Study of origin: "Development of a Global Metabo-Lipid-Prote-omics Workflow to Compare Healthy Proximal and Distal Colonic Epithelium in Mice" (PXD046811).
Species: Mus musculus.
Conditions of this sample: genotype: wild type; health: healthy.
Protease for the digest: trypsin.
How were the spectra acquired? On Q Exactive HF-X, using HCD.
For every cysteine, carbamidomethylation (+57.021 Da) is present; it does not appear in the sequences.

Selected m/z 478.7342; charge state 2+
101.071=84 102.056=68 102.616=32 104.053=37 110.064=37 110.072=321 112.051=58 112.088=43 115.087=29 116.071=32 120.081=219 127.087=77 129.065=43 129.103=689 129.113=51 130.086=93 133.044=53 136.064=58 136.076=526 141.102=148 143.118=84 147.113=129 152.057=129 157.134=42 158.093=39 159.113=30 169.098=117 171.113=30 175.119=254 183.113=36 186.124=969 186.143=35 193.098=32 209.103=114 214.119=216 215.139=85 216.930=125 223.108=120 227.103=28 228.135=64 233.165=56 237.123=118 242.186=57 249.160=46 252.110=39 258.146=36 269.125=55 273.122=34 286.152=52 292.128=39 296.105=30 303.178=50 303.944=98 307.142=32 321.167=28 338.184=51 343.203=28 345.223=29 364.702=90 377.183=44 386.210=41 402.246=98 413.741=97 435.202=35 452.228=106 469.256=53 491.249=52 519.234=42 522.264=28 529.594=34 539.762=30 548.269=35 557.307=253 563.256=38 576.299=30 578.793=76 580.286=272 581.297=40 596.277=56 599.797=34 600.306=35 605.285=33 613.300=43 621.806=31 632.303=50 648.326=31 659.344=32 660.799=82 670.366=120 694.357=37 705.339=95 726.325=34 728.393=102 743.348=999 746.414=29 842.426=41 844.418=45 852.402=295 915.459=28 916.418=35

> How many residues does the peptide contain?
It contains 7 residues.

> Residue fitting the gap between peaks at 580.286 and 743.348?
The gap amounts to 163.062; the matching residue is tyrosine (Y) at residue mass 163.063.

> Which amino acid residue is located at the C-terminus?
R (arginine).

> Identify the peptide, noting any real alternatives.
NVYQNYR
Estimated probability: 0.99
Could also be: none found

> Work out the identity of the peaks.
101.07 -> Imm-Q, 112.09 -> Imm-R-17, 129.11 -> Imm-R, 136.08 -> Imm-Y, 158.09 -> y1-17, 175.12 -> y1, 186.12 -> a2, 214.12 -> b2, 338.18 -> y2, 377.18 -> b3, 435.20 -> y3-17, 452.23 -> y3, 563.26 -> y4-17, 580.29 -> y4, 726.33 -> y5-17, 743.35 -> y5, 842.43 -> y6

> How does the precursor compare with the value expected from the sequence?
The m/z should be 478.7329 in theory, so the error is +2.8 ppm.

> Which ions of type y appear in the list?
y1, y2, y3, y4, y5 and y6.

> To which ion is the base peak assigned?
The peak at m/z 743.348 comes from y5, that is, the last 5 residues (YQNYR), charge 1+.

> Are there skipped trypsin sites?
It has none.